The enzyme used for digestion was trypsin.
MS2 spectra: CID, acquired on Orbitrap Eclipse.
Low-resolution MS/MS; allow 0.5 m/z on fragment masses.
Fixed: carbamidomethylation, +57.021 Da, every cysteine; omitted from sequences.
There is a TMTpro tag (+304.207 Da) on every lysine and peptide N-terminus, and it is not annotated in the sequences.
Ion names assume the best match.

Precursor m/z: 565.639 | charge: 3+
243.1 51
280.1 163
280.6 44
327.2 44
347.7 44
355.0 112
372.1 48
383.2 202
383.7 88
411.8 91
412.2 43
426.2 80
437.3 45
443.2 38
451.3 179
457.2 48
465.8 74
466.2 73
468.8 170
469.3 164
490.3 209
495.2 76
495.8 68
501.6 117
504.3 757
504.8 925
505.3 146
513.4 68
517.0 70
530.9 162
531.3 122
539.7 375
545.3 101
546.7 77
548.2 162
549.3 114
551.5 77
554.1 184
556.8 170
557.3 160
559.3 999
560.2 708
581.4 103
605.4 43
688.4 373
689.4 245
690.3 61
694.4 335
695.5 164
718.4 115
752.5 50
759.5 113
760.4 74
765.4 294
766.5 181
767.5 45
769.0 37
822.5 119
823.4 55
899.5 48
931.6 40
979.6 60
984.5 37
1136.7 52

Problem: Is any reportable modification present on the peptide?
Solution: No, there is none to report.

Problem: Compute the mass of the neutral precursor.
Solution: With 1.00728 as the proton mass, (m/z − 1.00728) × 3 = 1693.895 Da.

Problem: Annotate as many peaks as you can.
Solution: {"y(5)": 559.3, "y(5)++": 280.1, "y(6)": 688.4, "y(7)": 759.5, "y(8)++": 437.3, "y(9)++": 465.8, "y(10)++": 501.6, "b(2)": 581.4, "b(3)": 694.4, "b(4)": 765.4, "b(4)++": 383.2, "b(5)": 822.5, "b(5)++": 411.8, "b(6)++": 468.8, "b(7)++": 504.8, "b(8)": 1136.7, "y(10)-NH3": 984.5, "b(3) isotope": 695.5, "b(4) isotope": 766.5, "b(5) isotope": 823.4}

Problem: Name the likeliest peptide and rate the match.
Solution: EFLAGNAEPTSVR - firm, 99%